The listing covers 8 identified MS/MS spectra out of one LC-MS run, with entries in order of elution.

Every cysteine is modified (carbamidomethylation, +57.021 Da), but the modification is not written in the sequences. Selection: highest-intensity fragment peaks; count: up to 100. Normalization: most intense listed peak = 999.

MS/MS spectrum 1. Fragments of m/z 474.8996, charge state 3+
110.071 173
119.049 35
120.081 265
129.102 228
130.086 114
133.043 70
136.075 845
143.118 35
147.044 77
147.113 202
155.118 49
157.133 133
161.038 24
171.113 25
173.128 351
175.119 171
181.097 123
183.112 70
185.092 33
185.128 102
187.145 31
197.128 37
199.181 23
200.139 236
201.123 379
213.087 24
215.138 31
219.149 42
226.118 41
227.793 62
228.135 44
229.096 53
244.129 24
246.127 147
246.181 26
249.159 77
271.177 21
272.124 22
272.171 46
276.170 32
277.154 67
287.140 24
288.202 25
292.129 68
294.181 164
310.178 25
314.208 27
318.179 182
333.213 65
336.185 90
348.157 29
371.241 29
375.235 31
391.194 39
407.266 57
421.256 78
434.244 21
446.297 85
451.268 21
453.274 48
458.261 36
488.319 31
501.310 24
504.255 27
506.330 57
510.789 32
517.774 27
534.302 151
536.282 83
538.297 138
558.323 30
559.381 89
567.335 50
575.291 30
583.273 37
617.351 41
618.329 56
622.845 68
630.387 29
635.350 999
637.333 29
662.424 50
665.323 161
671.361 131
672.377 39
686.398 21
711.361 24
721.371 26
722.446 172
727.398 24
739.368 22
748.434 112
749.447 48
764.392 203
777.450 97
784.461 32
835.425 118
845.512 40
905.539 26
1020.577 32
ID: CLDSYLHYVPR (almost certain, 99%)
Assigned peaks:
110.07 → H immonium
133.04 → a1
136.08 → Y immonium
175.12 → y1
246.13 → a2
272.17 → y2
336.19 → y5^2
371.24 → y3
517.77 → y8^2
534.30 → y4
575.29 → y9^2
671.36 → y5
Probable co-eluting peptide: YQLDKDGVVLFK, 3+, precursor 475.60. Ions: y1 147.11, b2 292.13, y2 294.18, y3 407.27, y4 506.33, y6 662.42, y7 777.45, y8 905.54, y9 1020.58

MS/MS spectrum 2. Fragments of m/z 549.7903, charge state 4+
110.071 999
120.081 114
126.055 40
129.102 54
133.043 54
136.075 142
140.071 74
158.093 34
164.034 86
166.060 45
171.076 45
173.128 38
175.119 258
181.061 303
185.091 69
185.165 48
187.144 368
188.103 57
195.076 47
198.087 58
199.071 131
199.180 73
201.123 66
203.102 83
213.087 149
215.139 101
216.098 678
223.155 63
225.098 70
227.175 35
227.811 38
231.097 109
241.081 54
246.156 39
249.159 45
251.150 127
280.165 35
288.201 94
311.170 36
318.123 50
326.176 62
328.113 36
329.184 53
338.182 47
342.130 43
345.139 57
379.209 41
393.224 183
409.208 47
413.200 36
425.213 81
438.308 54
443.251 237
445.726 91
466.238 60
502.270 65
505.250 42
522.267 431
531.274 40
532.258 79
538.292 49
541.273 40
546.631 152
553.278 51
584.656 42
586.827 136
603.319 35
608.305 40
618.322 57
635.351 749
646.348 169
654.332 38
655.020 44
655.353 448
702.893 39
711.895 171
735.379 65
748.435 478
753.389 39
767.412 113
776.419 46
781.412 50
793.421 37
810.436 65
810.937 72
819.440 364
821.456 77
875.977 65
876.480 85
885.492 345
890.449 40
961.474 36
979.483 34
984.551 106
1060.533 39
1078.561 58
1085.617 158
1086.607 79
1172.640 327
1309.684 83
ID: SQETISQLHSTVHLIEFAR (almost certain, 99%)
Assigned peaks:
110.07 → H immonium
120.08 → F immonium
158.09 → y1-NH3
173.13 → internal-IS-CO
175.12 → y1
187.14 → internal-TI-CO
188.10 → a2
198.09 → b2-H2O
199.07 → b2-NH3
199.18 → internal-LI-CO
201.12 → internal-IS
203.10 → internal-ET-CO
213.09 → internal-ET-H2O
215.14 → internal-TI
216.10 → b2
223.16 → internal-LH-CO
225.10 → internal-HS
227.18 → internal-LI
231.10 → internal-ET
246.16 → y2
251.15 → internal-LH
311.17 → internal-ISQ-H2O
328.11 → b3-NH3
329.18 → internal-ISQ
338.18 → internal-LHS
345.14 → b3
379.21 → internal-QLH
393.22 → y3
425.21 → internal-HSTV
443.25 → y7^2
466.24 → internal-SQLH
522.27 → y4
546.63 → y14^3
586.83 → y10^2
618.32 → y5-NH3
635.35 → y5
646.35 → y11-H2O^2
655.35 → y11^2
702.89 → y12-H2O^2
711.90 → y12^2
748.44 → y6
767.41 → y13-NH3^2
810.44 → y14-H2O^2
810.94 → y14-H2O^2 13C
819.44 → y14^2
875.98 → y15^2
876.48 → y15^2 13C
885.49 → y7
1085.62 → y9
1172.64 → y10

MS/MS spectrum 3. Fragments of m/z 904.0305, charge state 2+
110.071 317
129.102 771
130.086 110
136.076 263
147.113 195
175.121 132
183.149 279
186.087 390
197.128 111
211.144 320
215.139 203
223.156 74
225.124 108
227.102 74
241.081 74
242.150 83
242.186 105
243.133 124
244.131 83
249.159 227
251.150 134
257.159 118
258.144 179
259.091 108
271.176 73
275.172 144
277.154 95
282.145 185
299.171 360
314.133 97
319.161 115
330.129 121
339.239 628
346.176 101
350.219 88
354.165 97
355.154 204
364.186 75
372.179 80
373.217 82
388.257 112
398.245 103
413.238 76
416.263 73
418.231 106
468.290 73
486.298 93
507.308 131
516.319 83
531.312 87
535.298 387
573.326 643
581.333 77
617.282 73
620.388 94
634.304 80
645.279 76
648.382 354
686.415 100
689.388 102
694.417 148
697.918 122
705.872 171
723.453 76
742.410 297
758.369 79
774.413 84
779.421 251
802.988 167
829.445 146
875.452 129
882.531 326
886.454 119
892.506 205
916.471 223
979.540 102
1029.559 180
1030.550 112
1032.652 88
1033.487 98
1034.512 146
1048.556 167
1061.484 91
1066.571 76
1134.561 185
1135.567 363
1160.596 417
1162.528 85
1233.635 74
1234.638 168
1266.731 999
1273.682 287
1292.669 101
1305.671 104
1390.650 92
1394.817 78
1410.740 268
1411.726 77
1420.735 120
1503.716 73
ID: TTPLKPSSLPVIPDTIK (highly likely, 90%)
Assigned peaks:
129.10 → y1-H2O
130.09 → y1-NH3
147.11 → y1
242.19 → y2-H2O
282.15 → b3-H2O
413.24 → b4
573.33 → y5
686.42 → y6
697.92 → y13^2
802.99 → y15^2
882.53 → y8
1266.73 → y12
1394.82 → y13
Probable co-eluting peptide: ANIVHLMLSSPEQIQK, 2+, precursor 904.49. Ions: b2 186.09, y2 275.17, b3 299.17, y3 388.26, y4 516.32, b5 535.30, b6 648.38, y6 742.41, b7 779.42, y7 829.45, b8 892.51, y8 916.47, b9 979.54, y9 1029.56, b10 1066.57, y10 1160.60, y11 1273.68, b12 1292.67, y12 1410.74, b13 1420.74

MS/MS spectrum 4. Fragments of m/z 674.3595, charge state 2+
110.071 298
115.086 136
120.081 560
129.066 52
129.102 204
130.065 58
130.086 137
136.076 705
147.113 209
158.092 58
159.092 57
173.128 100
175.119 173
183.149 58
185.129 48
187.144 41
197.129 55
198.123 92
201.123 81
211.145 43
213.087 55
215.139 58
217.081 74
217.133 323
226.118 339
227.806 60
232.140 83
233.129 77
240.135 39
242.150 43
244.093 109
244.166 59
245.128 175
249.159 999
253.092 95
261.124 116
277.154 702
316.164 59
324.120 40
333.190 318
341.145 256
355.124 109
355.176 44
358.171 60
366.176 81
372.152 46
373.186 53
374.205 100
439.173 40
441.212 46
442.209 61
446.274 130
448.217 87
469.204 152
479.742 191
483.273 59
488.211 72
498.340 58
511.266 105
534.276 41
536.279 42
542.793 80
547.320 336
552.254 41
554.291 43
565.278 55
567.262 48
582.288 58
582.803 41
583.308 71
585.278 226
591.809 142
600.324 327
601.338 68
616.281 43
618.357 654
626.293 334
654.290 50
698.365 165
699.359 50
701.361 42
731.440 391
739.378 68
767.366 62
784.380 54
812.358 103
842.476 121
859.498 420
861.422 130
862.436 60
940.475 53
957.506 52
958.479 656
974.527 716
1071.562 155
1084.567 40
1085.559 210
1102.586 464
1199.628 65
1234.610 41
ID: IYLPYLHDWK (almost certain, 99%)
Assigned peaks:
110.07 → H immonium
129.10 → y1-H2O
130.09 → y1-NH3
136.08 → Y immonium
147.11 → y1
159.09 → W immonium
249.16 → a2
277.15 → b2
316.16 → y2-NH3
333.19 → y2
366.18 → internal-LHD
374.21 → internal-YLP
439.17 → internal-HDW
448.22 → y3
479.74 → y7^2
511.27 → internal-PYLH
536.28 → y8^2
552.25 → internal-LHDW
567.26 → y4-H2O
585.28 → y4
626.29 → internal-PYLHD
698.37 → y5
861.42 → y6
940.48 → y7-H2O
958.48 → y7
1071.56 → y8
1234.61 → y9

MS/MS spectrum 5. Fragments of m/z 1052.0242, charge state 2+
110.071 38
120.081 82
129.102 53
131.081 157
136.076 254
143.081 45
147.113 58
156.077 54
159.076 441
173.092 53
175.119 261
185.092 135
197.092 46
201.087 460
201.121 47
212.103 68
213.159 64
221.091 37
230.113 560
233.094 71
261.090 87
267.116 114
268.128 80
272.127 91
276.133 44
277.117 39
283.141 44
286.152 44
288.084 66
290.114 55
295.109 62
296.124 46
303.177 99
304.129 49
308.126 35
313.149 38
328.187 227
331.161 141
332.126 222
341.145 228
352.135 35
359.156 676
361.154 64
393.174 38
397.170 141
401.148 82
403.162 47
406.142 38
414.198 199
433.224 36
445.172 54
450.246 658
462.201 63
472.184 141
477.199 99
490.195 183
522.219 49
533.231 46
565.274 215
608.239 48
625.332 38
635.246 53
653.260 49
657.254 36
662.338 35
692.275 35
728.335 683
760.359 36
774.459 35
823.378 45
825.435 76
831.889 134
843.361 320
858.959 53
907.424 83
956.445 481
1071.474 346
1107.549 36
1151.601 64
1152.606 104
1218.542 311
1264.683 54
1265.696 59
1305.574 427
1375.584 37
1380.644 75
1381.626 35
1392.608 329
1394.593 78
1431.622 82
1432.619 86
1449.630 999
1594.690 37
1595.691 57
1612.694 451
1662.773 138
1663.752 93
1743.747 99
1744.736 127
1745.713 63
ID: VLDIPGQGSETVFNIENDR (highly likely, 90%)
Assigned peaks:
120.08 → F immonium
175.12 → y1
213.16 → b2
328.19 → b3
533.23 → y4
760.36 → y6
823.38 → y15-NH3^2
831.89 → y15^2
907.42 → y7
1107.55 → y9
1380.64 → y12
1662.77 → y15
Probable co-eluting peptide: SAAEMYGSSFDLDYDFQR, 2+, precursor 1051.44. Ions: b2 159.08, b3 230.11, y2 303.18, b4 359.16, y3 450.25, b5 490.20, y4 565.27, b6 653.26, y5 728.34, y6 843.36, y7 956.45, y8 1071.47, y9 1218.54, y10 1305.57, y11 1392.61, y12 1449.63, y13 1612.69

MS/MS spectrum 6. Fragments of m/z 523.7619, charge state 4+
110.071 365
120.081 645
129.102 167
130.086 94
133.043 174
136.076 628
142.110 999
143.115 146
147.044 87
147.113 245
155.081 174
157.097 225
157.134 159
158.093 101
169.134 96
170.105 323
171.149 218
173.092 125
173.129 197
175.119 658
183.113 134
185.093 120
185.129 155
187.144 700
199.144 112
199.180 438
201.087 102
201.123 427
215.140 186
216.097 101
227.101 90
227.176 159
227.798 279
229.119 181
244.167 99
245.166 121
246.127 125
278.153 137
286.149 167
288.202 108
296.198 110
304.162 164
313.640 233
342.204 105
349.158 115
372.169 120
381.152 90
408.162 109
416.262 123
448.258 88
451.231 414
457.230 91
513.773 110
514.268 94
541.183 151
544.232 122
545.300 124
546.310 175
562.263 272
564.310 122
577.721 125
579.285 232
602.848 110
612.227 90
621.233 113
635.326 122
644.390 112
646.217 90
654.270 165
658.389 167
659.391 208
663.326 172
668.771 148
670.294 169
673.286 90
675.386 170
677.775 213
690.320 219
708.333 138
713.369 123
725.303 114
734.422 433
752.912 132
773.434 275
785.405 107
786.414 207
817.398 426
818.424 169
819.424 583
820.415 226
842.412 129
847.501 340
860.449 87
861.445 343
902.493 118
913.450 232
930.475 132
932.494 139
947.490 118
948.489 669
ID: DQHCIALDLIAEANHFPK (highly likely, 90%)
Assigned peaks:
110.07 → H immonium
120.08 → F immonium
129.10 → y1-H2O
130.09 → y1-NH3
133.04 → C(cam) immonium
147.11 → y1
216.10 → a2
244.17 → y2
381.15 → b3
457.23 → y8^2
513.77 → y9^2
541.18 → b4
654.27 → b5
713.37 → y6
725.30 → b6
842.41 → y7
913.45 → y8

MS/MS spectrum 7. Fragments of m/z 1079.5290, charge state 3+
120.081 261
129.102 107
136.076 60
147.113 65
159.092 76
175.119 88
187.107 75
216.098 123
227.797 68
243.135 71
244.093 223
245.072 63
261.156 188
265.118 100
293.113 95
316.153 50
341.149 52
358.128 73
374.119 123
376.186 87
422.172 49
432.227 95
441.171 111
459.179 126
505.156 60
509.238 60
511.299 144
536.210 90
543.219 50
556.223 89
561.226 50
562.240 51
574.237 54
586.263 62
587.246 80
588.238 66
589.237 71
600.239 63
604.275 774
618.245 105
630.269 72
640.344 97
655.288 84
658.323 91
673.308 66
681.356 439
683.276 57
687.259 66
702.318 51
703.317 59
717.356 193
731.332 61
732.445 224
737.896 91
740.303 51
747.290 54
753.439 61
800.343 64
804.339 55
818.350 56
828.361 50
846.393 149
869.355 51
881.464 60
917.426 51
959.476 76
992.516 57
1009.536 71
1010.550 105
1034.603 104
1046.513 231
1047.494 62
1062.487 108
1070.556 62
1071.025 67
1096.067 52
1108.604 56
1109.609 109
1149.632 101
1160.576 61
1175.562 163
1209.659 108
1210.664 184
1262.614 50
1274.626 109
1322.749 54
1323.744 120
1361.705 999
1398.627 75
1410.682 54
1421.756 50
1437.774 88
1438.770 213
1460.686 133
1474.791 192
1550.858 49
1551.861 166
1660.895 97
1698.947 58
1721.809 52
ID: VSIDEEMLEVGDCVSVIPDDSSKPLYLAR (highly likely, 90%)
Assigned peaks:
136.08 → Y immonium
175.12 → y1
187.11 → b2
316.15 → internal-SID
374.12 → internal-DEE
505.16 → internal-DEEM
630.27 → internal-PDDSSK
655.29 → b6-H2O
673.31 → b6
681.36 → y12^2
732.45 → y6
737.90 → y13^2
804.34 → b7
917.43 → b8
1034.60 → y9
1046.51 → y19^2
1096.07 → y20^2
1149.63 → y10
1160.58 → y21^2
1361.71 → y12
1460.69 → y26-NH3^2
1474.79 → y13
1660.90 → y15

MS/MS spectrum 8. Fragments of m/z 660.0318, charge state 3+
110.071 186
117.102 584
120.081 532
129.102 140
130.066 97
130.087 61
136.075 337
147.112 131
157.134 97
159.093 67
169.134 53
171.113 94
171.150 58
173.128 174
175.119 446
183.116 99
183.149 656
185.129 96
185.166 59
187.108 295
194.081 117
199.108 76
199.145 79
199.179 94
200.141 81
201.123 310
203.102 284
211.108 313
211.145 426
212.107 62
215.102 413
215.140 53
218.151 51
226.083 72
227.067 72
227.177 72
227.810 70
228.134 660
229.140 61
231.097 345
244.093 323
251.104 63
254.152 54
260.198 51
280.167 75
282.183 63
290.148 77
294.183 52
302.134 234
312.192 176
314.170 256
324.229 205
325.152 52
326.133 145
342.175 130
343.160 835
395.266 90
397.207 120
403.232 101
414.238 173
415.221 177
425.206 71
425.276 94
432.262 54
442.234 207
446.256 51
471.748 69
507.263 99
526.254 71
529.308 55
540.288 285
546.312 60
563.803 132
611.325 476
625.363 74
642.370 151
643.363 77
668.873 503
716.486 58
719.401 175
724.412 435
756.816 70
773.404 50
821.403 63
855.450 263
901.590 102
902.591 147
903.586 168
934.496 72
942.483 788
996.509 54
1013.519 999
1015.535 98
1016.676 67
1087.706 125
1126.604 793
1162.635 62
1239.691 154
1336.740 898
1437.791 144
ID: VQDVVTPILASMIAHIDR (almost certain, 99%)
Assigned peaks:
110.07 → H immonium
157.13 → internal-LA-CO
171.11 → internal-TP-CO
171.15 → internal-VV-CO
173.13 → internal-VT-CO
175.12 → y1
183.15 → internal-PI-CO
185.13 → internal-LA
187.11 → internal-DV-CO
199.11 → internal-TP
199.15 → internal-VV
199.18 → internal-IL-CO
200.14 → a2
201.12 → internal-VT
211.11 → b2-NH3
211.15 → internal-PI
215.10 → internal-DV
227.18 → internal-IL
228.13 → b2
229.14 → b2 13C
244.09 → internal-QD
290.15 → y2
294.18 → internal-TPI-H2O
312.19 → internal-TPI
314.17 → internal-DVV
324.23 → internal-PIL
325.15 → b3-H2O
326.13 → b3-NH3
343.16 → b3
395.27 → internal-PILA
403.23 → y3
415.22 → internal-DVVT
425.21 → b4-NH3
425.28 → internal-TPIL
442.23 → b4
471.75 → y8^2
507.26 → y9^2
540.29 → y4
563.80 → y10^2
611.33 → y5
668.87 → y12^2
719.40 → y13^2
724.41 → y6
855.45 → y7
942.48 → y8
1013.52 → y9
1126.60 → y10
1239.69 → y11
1336.74 → y12
1437.79 → y13

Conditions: Sampled organism(s): Mus musculus. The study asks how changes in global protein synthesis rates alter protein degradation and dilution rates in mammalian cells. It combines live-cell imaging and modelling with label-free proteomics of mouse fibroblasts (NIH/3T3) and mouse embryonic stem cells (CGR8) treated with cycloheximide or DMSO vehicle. The enzyme used for digestion was trypsin. Tandem mass spectra were obtained on Orbitrap Exploris 480 by means of HCD fragmentation.